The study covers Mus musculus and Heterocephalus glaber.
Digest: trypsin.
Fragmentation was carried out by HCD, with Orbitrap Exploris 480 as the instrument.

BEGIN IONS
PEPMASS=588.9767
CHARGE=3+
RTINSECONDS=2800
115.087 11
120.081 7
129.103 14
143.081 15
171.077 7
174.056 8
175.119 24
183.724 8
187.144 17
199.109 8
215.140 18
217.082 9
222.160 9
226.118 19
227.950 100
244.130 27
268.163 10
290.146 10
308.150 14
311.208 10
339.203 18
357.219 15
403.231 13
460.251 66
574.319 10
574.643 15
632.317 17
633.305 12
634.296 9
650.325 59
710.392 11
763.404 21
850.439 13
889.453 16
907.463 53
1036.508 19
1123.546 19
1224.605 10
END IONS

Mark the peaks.
y1+ = 175.119, y2+ = 290.146, y3+ = 403.231, y4+ = 460.251, y5+ = 650.325, y6+ = 763.404, y7+ = 850.439, y8+ = 907.463, y9+ = 1036.508, y10+ = 1123.546, b2+ = 143.081, b3+ = 244.130, b4+ = 357.219, y5-H2O+ = 632.317, y5-NH3+ = 633.305, y8-H2O+ = 889.453, b3-H2O+ = 226.118, b4-H2O+ = 339.203, a2+ = 115.087, int. TI-CO = 187.144, int. TI = 215.140, int. SE = 217.082

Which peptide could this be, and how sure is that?
1. AATIIATSEGSLW[Trp->Kynurenin]GLDR [0.90]

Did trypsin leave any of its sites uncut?
No.

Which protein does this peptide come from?
cAMP-dependent protein kinase type II-alpha regulatory subunit (Prkar2a, P12367, Mus musculus), residues 215 to 231.

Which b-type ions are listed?
b2, b3 and b4.

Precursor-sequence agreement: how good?
Theory gives m/z 588.9757; the error is then +1.6 ppm.